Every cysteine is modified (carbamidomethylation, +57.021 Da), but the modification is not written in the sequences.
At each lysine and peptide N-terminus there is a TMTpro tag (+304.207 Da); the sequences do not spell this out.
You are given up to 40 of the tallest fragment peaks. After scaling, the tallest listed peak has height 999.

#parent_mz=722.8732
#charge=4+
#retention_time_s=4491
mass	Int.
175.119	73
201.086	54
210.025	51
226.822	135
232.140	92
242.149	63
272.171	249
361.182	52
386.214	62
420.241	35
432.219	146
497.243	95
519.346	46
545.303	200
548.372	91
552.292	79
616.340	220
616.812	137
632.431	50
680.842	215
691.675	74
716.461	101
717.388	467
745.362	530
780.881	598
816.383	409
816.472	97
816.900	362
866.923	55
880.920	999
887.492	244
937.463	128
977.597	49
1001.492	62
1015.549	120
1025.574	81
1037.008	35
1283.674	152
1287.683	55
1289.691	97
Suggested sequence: ERQEQQEQEAAELQAVTAIAEGR
Conf.: 0.99
Mods: only the fixed ones; Formula: C113[13C]7H199N35[15N]2O45; Theoretical neutral mass: 2887.4596 Da; Matched intensity: 66%; Stretches of unproven order: E1-Q6, A11-E12
Annotation:
* 880.920 = b12++
* 780.881 = b10++
* 745.362 = b9++
* 717.388 = y7+
* 887.492 = y9+
* 616.340 = y6+
* 680.842 = b8++
* 545.303 = y5+
* 432.219 = y4+
* 616.812 = b7++
* 937.463 = b13++
* 1015.549 = y10+
* 232.140 = y2+
* 552.292 = b6++
* 175.119 = y1+
* 242.149 = int(LQ)
* 1001.492 = b14++
* 201.086 = int(EA)
* 361.182 = y3+
* 1037.008 = b15++

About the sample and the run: Enzyme: trypsin. Acquisition was done on Orbitrap Fusion Lumos.